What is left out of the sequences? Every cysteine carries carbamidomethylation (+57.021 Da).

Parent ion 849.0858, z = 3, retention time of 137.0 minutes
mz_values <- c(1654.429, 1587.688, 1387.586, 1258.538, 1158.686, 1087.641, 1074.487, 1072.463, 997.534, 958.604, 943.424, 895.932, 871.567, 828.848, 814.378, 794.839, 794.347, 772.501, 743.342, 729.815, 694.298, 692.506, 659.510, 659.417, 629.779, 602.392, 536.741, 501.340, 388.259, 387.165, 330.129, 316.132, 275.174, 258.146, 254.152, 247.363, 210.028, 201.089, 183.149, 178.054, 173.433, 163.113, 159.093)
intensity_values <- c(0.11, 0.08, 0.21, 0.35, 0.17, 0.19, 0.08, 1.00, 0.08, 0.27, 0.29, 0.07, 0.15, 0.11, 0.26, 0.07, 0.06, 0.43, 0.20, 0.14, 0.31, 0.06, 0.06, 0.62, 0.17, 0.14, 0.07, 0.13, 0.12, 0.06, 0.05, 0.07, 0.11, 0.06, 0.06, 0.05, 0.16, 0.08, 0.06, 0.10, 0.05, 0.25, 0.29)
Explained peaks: y2 275.174 | y3 388.259 | y4 501.340 | y5 602.392 | y6 659.417 | y7 772.501 | y8 871.567 | y9 958.604 | y10 1087.641 | y11 1158.686 | b7 743.342 | b8 814.378 | b9 943.424 | b10 1072.463 | b10++ 536.741 | b11 1258.538 | b11++ 629.779 | b12 1387.586 | b12++ 694.298 | b13++ 729.815 | b14 1587.688 | b14++ 794.347 | y2-NH3 258.146 | b15-H2O++ 828.848 | EA internal 201.089 | EW internal 316.132 | immonium W 159.093
Suggested sequence: RGEAEAEAEEWEAESVLGTLLQK (0.99)
Formula: C109H173N29O41
Theoretical neutral mass: 2544.2344 Da
Error: +0.5 ppm
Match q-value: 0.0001
Protein match: Dual specificity protein phosphatase 9 (DUSP9, Q99956)
Location: 90-112
Organism: Homo sapiens
Measured neutral mass: 2544.236 Da

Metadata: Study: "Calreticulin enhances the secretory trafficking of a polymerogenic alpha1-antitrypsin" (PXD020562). The specimen is from Homo sapiens. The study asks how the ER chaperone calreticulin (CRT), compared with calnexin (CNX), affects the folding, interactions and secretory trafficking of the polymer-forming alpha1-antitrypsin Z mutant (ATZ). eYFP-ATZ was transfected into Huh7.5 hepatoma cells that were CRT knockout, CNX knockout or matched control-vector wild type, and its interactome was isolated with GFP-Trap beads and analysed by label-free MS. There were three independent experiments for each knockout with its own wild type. Experimental condition: strain: Huh7.5; material: hepatoma cells; treatment: transfected with eYFP-ATZ; extract: GFP-Trap pull-down of eYFP-ATZ. The sample was digested using trypsin. The fragmentation method was HCD.